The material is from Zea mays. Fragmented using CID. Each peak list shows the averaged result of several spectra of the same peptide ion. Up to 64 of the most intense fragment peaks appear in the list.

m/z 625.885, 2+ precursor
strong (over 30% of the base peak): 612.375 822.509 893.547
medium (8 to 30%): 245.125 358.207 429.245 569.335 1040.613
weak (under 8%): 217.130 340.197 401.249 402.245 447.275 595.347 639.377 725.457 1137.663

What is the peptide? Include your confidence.
LPFAPIPLVQR 99%

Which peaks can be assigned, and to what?
402.245 is y3 +VQR; 612.375 is y5 +PL; 725.457 is y6 +I; 822.509 is y7 +P; 893.547 is y8 +A; 447.275 is y8^2; 1040.613 is y9 +F; 1137.663 is y10 +P; 569.335 is y10^2; 358.207 is b3 +LPF; 429.245 is b4 +A; 639.377 is b6 +PI; 595.347 is y5-NH3; 340.197 is b3-H2O; 401.249 is a4; 217.130 is int. PF-CO; 245.125 is int. PF

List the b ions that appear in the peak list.
b3, b4 and b6.

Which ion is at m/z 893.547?
The m/z 893.547 peak is y8, meaning the last 8 residues (APIPLVQR), charge 1+.

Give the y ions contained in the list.
y3, y5, y6, y7, y8, y9 and y10.